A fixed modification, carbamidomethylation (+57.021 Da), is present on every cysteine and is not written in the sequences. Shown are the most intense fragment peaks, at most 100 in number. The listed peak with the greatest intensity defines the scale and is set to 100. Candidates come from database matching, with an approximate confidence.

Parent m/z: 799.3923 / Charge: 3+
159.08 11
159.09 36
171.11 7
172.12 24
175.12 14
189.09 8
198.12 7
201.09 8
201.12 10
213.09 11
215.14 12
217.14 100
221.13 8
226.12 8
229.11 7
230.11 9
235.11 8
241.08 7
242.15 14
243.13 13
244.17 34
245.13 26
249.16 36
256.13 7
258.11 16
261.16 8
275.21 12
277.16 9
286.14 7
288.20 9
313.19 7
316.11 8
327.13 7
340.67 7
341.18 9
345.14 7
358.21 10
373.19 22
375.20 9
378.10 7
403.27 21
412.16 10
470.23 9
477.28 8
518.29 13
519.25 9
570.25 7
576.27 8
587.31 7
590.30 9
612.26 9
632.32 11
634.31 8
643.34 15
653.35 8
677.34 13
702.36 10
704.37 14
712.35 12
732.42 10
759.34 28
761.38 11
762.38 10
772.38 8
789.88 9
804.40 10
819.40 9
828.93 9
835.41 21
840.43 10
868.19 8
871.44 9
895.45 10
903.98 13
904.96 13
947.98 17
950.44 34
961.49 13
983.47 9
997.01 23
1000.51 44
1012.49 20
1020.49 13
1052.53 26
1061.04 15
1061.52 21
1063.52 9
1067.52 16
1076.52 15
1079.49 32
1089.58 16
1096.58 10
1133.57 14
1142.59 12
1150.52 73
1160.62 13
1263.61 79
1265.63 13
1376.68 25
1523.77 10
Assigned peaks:
159.09: imm W
171.11: internal-GL
201.09: internal-AE
217.14: a2+
230.11: internal-QE-CO
242.15: internal-LQ
245.13: b2+
258.11: internal-QE
261.16: internal-FI
275.21: y2+
316.11: internal-AED
327.13: internal-QES-H2O
345.14: internal-QES
373.19: b3+
375.20: internal-LNF
403.27: y4+
518.29: y5+
704.37: y6+
762.38: y13++
819.40: y14++
835.41: y7+
895.45: y16-H2O++
947.98: y17++
950.44: y8+
1012.49: y18++
1020.49: b9+
1067.52: y19-H2O++
1076.52: y19++
1079.49: y9+
1133.57: b10+
1150.52: y10+
1263.61: y11+
1376.68: y12+
1523.77: y13+
Proposed peptide: MLQESGLNFIIAEDMWDGAKK
Reliability: confident, 99%
Next best: -
Mods: none
Formula: C106H166N26O33S2
Calculated monoisotopic mass: 2395.1552 Da
Precursor mass error: -0.1 ppm
Bonds covered: 15 of 20
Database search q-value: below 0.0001

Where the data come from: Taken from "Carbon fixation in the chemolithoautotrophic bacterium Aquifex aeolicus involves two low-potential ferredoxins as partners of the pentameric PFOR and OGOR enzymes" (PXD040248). Sample organism: Aquifex aeolicus. Experimental condition: strain: VF5; material: cells; medium: SME mineral medium with H2/CO2 and thiosulfate; time: late exponential phase; extract: soluble fraction. Proteins were subjected to digestion with trypsin. The peptide ions were fragmented by HCD; the mass spectrometer was Q Exactive.